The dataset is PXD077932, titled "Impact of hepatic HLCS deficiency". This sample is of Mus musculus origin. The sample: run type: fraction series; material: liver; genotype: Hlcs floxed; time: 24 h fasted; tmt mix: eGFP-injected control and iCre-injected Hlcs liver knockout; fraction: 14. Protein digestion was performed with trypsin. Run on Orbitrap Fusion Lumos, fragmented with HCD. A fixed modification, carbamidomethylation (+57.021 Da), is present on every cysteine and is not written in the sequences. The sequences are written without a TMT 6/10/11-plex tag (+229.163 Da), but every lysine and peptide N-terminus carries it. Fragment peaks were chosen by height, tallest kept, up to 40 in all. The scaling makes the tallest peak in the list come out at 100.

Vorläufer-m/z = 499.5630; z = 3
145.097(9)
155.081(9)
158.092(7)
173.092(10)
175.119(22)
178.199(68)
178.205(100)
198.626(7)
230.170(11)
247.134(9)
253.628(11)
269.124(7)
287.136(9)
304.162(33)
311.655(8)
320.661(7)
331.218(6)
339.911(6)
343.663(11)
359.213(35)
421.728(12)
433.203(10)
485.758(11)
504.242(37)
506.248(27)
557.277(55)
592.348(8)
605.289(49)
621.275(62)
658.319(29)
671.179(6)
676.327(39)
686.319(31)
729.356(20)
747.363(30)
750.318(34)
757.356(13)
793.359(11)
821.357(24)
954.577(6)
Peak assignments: 145.097 = int AT-CO | 155.081 = int AT-H2O | 158.092 = y1-NH3 | 173.092 = int AT | 175.119 = y1 | 230.170 = tag ion | 287.136 = y2-NH3 | 304.162 = y2 | 331.218 = a1 | 359.213 = b1 | 433.203 = y3 | 504.242 = y4 | 506.248 = b2 | 557.277 = b3-CH4SO | 605.289 = y5 | 621.275 = b3 | 658.319 = y6-H2O | 676.327 = y6 | 686.319 = b4-CH4SO | 729.356 = y7-H2O | 747.363 = y7 | 750.318 = b4 | 757.356 = b5-CH4SO | 793.359 = a5 | 821.357 = b5
Best candidate: EM(+15.99)DEAATAEER
Probability: 99%
Formula: C56[13C]4H98N15[15N]O26S; Calculated mass: 1495.6663 Da; Mass error: +0.6 ppm; Bonds covered: 10 of 10; Protein: Eukaryotic translation initiation factor 4 gamma 1 (Eif4g1, Q6NZJ6); Species: Mus musculus; Residues whose order the peaks leave open: none